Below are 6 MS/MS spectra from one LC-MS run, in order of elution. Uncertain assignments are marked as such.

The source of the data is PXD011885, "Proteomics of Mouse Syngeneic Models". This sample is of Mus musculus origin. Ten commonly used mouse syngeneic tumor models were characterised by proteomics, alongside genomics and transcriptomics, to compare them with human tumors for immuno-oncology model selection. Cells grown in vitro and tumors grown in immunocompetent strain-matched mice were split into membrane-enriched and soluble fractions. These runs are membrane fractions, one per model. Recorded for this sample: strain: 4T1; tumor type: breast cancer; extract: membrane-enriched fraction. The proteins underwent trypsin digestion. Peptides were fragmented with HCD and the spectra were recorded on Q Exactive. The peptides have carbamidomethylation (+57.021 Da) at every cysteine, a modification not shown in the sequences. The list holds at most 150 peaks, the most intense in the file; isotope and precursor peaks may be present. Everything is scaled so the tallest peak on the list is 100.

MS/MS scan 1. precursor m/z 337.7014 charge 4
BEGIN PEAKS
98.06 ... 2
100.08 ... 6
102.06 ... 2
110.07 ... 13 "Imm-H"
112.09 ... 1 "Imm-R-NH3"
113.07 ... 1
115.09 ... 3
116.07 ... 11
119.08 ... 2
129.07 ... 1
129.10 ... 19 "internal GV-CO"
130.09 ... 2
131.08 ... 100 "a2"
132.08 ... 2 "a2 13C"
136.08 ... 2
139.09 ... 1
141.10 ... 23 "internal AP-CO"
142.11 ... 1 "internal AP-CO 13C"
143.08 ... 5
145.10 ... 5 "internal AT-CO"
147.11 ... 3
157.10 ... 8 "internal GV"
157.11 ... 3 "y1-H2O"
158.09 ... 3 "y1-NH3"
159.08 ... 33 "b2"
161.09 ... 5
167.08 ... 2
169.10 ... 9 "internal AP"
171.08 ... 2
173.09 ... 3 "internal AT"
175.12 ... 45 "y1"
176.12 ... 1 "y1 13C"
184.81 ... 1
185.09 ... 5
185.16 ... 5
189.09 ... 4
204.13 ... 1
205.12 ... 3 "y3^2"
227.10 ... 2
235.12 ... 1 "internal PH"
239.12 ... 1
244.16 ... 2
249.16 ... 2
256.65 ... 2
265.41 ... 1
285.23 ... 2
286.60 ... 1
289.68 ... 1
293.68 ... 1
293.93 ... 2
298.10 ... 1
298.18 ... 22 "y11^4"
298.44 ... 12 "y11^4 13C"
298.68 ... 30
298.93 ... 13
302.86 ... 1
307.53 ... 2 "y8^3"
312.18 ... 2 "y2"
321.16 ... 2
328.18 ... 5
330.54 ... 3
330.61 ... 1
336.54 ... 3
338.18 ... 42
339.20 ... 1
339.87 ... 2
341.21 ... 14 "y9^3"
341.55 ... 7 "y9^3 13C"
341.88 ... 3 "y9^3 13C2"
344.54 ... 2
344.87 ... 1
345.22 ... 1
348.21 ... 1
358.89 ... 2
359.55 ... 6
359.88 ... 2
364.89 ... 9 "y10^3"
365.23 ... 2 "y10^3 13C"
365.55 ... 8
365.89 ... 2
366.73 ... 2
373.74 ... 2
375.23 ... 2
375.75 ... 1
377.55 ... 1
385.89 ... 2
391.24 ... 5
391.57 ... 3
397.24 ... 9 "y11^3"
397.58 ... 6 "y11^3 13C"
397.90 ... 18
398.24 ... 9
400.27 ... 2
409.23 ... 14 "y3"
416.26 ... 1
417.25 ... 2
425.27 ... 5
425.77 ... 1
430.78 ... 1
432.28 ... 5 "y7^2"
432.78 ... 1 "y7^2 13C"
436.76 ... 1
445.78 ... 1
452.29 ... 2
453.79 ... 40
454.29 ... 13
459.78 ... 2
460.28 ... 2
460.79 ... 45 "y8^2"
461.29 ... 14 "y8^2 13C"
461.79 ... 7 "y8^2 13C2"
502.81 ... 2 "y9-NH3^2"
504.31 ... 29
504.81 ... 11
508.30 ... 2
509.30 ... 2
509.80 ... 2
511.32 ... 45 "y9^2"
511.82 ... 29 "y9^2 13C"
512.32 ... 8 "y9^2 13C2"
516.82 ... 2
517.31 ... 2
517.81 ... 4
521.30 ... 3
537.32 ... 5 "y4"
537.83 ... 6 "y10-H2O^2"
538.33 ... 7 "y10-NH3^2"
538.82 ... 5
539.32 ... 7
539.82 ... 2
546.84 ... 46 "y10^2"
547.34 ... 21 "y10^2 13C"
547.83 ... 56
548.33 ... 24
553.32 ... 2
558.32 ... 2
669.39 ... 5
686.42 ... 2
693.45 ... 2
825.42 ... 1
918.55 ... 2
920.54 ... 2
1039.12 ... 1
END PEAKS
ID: SAPATGGVK[Trimethyl]KPHR (confidence 85%)
Molecular formula: C59H102N20O16
Monoisotopic mass: 1346.7783 Da
Share of listed intensity explained: 55%
Measured neutral mass: 1346.776 Da
Order not fixed by the main ion series: S1-A2, G7-K9

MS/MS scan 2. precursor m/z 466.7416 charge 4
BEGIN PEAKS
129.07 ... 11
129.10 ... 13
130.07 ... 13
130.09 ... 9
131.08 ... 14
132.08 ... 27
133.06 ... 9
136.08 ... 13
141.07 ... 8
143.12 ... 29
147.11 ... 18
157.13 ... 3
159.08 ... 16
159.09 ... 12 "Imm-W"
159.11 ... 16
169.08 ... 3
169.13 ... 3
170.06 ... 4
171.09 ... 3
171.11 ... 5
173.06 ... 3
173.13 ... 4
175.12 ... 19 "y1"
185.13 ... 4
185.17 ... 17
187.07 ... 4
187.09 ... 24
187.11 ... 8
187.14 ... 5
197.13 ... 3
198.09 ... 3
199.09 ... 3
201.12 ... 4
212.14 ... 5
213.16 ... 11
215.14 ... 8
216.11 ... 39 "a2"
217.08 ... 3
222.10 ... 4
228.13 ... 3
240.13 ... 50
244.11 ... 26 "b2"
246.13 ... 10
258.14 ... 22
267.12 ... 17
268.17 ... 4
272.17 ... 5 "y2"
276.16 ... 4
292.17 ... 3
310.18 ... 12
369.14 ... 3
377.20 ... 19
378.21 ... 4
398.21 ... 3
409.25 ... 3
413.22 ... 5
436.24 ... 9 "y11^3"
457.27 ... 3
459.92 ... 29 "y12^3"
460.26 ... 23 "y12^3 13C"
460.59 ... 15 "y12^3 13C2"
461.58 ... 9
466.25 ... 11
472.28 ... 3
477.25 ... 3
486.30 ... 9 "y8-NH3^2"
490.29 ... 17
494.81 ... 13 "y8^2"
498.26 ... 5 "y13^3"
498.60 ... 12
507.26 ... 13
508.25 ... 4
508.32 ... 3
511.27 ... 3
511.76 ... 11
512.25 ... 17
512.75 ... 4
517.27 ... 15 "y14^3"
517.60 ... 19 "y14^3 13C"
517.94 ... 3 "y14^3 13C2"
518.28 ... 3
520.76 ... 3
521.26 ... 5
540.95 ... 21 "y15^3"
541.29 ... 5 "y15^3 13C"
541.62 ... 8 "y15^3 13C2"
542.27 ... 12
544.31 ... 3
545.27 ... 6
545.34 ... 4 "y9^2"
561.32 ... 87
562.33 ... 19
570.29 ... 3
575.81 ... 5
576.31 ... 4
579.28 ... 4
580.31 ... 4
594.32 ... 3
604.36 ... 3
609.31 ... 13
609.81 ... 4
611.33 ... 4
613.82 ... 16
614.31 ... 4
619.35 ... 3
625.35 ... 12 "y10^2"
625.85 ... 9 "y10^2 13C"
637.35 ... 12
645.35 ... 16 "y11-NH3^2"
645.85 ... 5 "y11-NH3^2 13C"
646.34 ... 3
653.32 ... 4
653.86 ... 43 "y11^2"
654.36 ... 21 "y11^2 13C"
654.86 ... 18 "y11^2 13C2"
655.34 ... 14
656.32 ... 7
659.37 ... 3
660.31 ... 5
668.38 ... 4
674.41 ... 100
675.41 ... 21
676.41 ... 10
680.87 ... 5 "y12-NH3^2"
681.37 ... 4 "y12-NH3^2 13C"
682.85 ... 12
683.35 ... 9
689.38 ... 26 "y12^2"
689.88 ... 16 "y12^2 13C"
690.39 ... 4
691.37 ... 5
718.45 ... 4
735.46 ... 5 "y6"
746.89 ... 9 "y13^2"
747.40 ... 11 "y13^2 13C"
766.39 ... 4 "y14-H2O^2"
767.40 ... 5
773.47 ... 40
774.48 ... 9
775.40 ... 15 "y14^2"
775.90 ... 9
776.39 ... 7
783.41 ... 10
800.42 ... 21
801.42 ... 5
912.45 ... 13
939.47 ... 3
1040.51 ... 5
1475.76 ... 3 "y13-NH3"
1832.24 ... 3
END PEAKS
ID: GWAGDAGCTPRPPIRPR (confidence 99%)
Molecular formula: C80H126N28O22S
Monoisotopic mass: 1862.9322 Da
Share of listed intensity explained: 30%
Measured neutral mass: 1862.937 Da
Order not fixed by the main ion series: G1-W2, P10-R11, P12-R15

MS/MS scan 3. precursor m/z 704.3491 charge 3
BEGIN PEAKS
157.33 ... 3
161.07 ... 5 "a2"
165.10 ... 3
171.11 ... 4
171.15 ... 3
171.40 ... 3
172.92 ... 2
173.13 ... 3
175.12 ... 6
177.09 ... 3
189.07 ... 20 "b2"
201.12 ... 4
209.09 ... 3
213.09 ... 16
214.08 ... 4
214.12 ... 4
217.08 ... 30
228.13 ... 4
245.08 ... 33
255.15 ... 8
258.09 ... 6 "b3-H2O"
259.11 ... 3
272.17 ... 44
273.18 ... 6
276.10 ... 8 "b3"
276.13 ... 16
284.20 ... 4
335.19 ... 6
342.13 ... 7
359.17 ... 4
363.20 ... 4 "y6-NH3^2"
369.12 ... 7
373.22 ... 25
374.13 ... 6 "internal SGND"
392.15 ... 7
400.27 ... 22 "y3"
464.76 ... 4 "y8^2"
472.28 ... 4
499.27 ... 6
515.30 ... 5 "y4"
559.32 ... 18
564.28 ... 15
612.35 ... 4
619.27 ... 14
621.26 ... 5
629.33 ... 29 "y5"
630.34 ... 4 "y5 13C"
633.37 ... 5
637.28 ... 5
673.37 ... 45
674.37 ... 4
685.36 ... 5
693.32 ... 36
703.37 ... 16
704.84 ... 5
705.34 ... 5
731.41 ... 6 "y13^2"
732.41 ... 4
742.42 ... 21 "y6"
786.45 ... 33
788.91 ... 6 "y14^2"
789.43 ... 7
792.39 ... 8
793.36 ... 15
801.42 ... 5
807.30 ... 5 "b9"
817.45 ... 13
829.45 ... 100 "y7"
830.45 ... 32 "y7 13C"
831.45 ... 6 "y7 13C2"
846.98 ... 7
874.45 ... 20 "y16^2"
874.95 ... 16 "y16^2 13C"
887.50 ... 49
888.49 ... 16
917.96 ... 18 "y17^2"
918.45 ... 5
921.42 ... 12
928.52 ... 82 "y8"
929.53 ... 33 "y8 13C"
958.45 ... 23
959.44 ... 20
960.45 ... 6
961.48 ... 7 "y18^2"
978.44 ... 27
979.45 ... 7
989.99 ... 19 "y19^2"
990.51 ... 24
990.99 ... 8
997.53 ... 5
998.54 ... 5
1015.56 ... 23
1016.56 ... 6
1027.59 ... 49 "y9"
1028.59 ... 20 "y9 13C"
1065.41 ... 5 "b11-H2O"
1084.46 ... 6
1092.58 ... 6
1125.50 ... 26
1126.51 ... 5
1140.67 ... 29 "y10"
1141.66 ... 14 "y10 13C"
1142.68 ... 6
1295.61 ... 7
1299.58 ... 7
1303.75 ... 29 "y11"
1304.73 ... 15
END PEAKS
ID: MGSSGNDSAYLVVSLNDRPK via the M+1 peak (confidence 99%)
Molecular formula: C88H144N26O32S
Monoisotopic mass: 2109.0161 Da
Share of listed intensity explained: 42%
Measured neutral mass: 2110.025 Da (M+1 peak)
Order not fixed by the main ion series: G5-N6, S8-A9, R18-K20

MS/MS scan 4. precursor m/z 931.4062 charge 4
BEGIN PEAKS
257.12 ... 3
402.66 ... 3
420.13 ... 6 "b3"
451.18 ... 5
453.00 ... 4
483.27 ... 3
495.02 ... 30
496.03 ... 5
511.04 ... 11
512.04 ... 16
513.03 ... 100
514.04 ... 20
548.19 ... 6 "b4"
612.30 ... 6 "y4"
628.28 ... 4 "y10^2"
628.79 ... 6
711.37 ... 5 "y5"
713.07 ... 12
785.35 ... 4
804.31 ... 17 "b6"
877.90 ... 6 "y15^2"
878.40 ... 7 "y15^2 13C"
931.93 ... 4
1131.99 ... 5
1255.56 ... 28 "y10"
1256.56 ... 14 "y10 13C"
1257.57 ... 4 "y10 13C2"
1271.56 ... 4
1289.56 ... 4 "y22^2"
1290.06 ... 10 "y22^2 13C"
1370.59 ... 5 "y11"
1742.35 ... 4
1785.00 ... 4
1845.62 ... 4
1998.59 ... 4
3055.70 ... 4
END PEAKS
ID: CMQQQQPMLSTQDFNMAAEIDPMNSDVYHHR (confidence 90%)
Molecular formula: C154H236N46O52S5
Monoisotopic mass: 3721.5840 Da
Share of listed intensity explained: 32%
Measured neutral mass: 3721.596 Da
Order not fixed by the main ion series: C1-Q3, P7-L9, S10-M16, A17-I20, P22-D26, Y28-R31

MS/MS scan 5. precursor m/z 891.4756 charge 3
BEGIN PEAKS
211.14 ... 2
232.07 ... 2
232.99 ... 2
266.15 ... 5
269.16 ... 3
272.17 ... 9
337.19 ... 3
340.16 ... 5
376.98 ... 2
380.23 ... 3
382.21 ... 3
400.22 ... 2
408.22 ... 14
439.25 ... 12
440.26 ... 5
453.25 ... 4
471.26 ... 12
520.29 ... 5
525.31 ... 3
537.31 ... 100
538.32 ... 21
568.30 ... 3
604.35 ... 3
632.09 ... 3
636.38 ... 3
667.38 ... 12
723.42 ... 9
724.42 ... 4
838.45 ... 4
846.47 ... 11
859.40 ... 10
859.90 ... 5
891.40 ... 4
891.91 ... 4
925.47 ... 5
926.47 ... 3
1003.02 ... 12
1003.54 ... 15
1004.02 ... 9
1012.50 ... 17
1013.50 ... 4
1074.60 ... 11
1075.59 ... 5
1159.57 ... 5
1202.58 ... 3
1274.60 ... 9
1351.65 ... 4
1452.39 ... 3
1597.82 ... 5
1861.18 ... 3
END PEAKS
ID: no peptide assigned
Measured neutral mass: 2671.405 Da

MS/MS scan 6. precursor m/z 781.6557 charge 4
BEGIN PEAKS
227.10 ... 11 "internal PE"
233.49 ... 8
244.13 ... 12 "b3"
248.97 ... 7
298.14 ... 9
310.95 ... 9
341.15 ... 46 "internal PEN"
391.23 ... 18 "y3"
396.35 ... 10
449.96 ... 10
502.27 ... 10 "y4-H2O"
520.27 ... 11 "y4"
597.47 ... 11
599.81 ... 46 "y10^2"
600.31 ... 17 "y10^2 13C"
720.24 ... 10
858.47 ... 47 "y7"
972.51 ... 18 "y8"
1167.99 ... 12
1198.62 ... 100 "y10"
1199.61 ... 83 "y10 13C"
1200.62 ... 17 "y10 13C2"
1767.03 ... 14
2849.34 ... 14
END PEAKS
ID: SVGVFSSASLAVEYVDSLLPENPLQEPFK via the M+1 peak (confidence 60%)
Measured neutral mass: 3122.594 Da (M+1 peak)